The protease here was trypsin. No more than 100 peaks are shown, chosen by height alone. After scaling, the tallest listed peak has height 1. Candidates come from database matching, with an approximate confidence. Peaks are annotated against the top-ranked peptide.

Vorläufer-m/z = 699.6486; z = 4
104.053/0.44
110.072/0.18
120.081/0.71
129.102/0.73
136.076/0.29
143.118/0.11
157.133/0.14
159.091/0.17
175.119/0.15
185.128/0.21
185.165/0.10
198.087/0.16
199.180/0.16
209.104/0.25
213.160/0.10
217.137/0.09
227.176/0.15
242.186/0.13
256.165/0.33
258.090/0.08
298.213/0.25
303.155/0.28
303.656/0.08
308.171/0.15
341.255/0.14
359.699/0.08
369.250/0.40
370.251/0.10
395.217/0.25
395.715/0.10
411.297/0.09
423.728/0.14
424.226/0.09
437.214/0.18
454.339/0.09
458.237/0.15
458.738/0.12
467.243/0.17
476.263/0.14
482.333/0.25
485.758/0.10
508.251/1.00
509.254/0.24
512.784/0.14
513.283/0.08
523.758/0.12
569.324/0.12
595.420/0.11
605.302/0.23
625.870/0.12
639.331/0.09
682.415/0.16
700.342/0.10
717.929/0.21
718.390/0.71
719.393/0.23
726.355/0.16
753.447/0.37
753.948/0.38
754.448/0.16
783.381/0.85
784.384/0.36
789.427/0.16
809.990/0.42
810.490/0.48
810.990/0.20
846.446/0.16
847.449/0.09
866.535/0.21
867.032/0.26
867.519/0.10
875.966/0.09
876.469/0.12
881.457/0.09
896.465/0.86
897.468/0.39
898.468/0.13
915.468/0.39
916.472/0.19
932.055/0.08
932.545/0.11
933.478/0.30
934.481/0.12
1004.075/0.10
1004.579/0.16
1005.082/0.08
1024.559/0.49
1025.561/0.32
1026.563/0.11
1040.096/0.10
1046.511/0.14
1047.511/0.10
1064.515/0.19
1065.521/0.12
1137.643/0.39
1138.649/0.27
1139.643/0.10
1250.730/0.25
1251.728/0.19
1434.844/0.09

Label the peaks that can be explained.
- y1+, 175.12
- y4+, 476.26
- y5+, 639.33
- y6+, 726.36
- y7+, 783.38
- y8+, 896.47
- y9+, 1024.56
- y9++, 512.78
- y10+, 1137.64
- y10++, 569.32
- y11+, 1250.73
- y11++, 625.87
- y12++, 682.42
- y13+, 1434.84
- y13++, 717.93
- y14++, 753.45
- y15++, 809.99
- y16++, 866.54
- y17++, 932.06
- y19++, 1004.08
- b2+, 209.10
- b3+, 308.17
- b4+, 437.21
- b5+, 508.25
- b6+, 605.30
- b6++, 303.16
- b7+, 718.39
- b7++, 359.70
- b8+, 789.43
- b8++, 395.22
- b9+, 846.45
- b9++, 423.73
- b10+, 933.48
- b10++, 467.24
- b11+, 1064.52
- b10-H2O+, 915.47
- b10-H2O++, 458.24
- b11-H2O+, 1046.51
- b11-H2O++, 523.76
- internal IA-CO, 157.13
- internal IA, 185.13
- internal IL-CO, 199.18
- internal IL, 227.18
- internal LK, 242.19
- internal LAA, 256.17
- internal ILA, 298.21
- internal ILAA, 369.25
- internal AILL, 411.30
- immonium M, 104.05
- immonium H, 110.07
- immonium Y, 136.08
- b6++ M+1, 303.66
- internal ILAA M+1, 370.25
- b8++ M+1, 395.72
- b9++ M+1, 424.23
- b10-H2O++ M+1, 458.74
- b5+ M+1, 509.25
- y9++ M+1, 513.28
- b7+ M+1, 719.39
- y14++ M+1, 753.95
- y14++ M+2, 754.45
- y7+ M+1, 784.38
- y15++ M+1, 810.49
- y15++ M+2, 810.99
- b9+ M+1, 847.45
- y16++ M+1, 867.03
- y8+ M+1, 897.47
- y8+ M+2, 898.47
- b10-H2O+ M+1, 916.47
- b10+ M+1, 934.48
- y19++ M+1, 1004.58
- y19++ M+2, 1005.08
- y9+ M+1, 1025.56
- y9+ M+2, 1026.56
- b11-H2O+ M+1, 1047.51
- b11+ M+1, 1065.52
- y10+ M+1, 1138.65
- y10+ M+2, 1139.64
- y11+ M+1, 1251.73

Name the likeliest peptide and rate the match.
* AHVEAPIAGSMILAAILLKLGSYGMIR (0.99)